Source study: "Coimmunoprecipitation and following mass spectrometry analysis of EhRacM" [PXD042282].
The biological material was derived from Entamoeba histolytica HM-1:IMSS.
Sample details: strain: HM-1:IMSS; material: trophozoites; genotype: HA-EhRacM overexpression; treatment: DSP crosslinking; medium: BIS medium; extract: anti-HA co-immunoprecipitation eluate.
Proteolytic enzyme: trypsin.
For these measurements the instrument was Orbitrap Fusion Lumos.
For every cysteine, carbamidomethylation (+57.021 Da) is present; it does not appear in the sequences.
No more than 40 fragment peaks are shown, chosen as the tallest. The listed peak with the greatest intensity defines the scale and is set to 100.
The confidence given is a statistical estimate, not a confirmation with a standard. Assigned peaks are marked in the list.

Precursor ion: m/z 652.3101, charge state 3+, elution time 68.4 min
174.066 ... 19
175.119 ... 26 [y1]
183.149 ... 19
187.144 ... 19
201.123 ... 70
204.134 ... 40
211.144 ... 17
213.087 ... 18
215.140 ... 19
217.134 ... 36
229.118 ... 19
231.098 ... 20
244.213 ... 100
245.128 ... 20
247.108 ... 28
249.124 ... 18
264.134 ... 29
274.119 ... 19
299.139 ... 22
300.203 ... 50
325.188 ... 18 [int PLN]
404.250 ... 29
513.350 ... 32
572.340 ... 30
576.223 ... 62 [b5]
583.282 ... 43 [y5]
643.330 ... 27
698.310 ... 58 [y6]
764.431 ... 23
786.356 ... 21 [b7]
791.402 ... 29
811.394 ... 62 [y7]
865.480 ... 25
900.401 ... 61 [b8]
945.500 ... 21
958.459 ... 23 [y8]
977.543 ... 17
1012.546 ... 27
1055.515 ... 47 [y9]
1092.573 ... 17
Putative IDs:
1) HGYM(ox)APLNPFIDSSFSR, 99%
Modifications: oxidation on M4 | Theoretical neutral mass: 1953.9043 Da | Explained intensity: 33% | Cleavages seen: 8 of 16 | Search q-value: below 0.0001 | Source protein: Ras-GAP domain-containing protein (EHI_067870, C4LTY3) | Position in protein: 367-383 | Protein's organism: Entamoeba histolytica | Measured neutral mass: 1953.908 Da | Order not fixed by the main ion series: H1-A5, P6-L7, S13-S16